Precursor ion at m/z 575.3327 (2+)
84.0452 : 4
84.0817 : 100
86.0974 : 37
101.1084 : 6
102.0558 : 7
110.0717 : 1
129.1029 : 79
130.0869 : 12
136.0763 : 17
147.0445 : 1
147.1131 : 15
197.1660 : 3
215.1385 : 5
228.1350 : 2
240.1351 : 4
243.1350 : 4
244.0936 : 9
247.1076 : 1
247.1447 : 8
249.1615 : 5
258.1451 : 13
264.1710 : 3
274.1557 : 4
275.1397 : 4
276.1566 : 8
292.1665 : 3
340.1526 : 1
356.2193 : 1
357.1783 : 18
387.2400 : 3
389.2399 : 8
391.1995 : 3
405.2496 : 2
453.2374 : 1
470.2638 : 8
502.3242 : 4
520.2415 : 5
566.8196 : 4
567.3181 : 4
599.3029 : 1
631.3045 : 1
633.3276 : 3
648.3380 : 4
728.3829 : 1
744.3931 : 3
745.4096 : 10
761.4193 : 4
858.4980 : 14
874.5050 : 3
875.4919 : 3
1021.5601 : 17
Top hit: KYINELIEK
P(correct): 70%
Could also be: none found
Measured neutral mass: 1148.651 Da
Fragment matches: 147.1131 is y1, 276.1566 is y2, 389.2399 is y3, 502.3242 is y4, 745.4096 is y6, 858.4980 is y7, 1021.5601 is y8, 292.1665 is b2, 405.2496 is b3, 648.3380 is b5, 761.4193 is b6, 874.5050 is b7, 129.1029 is y1-H2O, 130.0869 is y1-NH3, 258.1451 is y2-H2O, 728.3829 is y6-NH3, 274.1557 is b2-H2O, 275.1397 is b2-NH3, 387.2400 is b3-H2O, 631.3045 is b5-NH3, 744.3931 is b6-NH3, 101.1084 is a1, 264.1710 is a2, 566.8196 is precursor-NH3 2+, 215.1385 is int EL-CO, 228.1350 is int IN, 243.1350 is int EL, 244.0936 is int NE, 356.2193 is int ELI, 357.1783 is int INE, 391.1995 is int YIN, 470.2638 is int INEL, 520.2415 is int YINE, 84.0452 is imm(E-H2O), 84.0817 is imm(K-NH3), 86.0974 is imm(L/I), 102.0558 is imm(E), 136.0763 is imm(Y), 567.3181 is precursor-NH3 2+ M+1

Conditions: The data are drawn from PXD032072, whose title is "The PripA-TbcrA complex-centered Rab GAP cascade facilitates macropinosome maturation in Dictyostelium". Sampled organism(s): Dictyostelium discoideum. Digestion protease: trypsin. Instrument: Q Exactive, HCD.